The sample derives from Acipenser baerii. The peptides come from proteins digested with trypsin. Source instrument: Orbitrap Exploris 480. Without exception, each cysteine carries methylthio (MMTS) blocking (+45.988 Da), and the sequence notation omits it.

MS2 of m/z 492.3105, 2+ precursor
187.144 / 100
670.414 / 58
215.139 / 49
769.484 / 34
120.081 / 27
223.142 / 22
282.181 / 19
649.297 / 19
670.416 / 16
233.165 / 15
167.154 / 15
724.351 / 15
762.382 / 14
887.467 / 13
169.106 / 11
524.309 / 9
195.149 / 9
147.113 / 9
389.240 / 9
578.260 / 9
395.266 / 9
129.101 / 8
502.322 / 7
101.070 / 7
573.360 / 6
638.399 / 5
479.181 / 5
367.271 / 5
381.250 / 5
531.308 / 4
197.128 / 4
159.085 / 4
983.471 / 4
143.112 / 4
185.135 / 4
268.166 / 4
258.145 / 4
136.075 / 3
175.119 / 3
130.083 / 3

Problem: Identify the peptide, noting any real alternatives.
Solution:
#1 TIVPALLEK: firm

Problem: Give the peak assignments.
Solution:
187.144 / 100 a2
670.414 / 58 y6
215.139 / 49 b2
769.484 / 34 y7
120.081 / 27 none
223.142 / 22 none
282.181 / 19 PAL internal
649.297 / 19 none
670.416 / 16 none
233.165 / 15 none
167.154 / 15 none
724.351 / 15 none
762.382 / 14 none
887.467 / 13 none
169.106 / 11 none
524.309 / 9 PALLE internal
195.149 / 9 none
147.113 / 9 y1
389.240 / 9 y3
578.260 / 9 none
395.266 / 9 PALL internal
129.101 / 8 y1-H2O
502.322 / 7 y4
101.070 / 7 none
573.360 / 6 y5
638.399 / 5 none
479.181 / 5 none
367.271 / 5 none
381.250 / 5 IVPA internal
531.308 / 4 none
197.128 / 4 b2-H2O
159.085 / 4 none
983.471 / 4 none
143.112 / 4 none
185.135 / 4 none
268.166 / 4 VPA internal
258.145 / 4 y2-H2O
136.075 / 3 none
175.119 / 3 none
130.083 / 3 none

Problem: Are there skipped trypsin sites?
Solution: Count: 0.

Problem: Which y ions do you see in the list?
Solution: y1, y3, y4, y5, y6 and y7.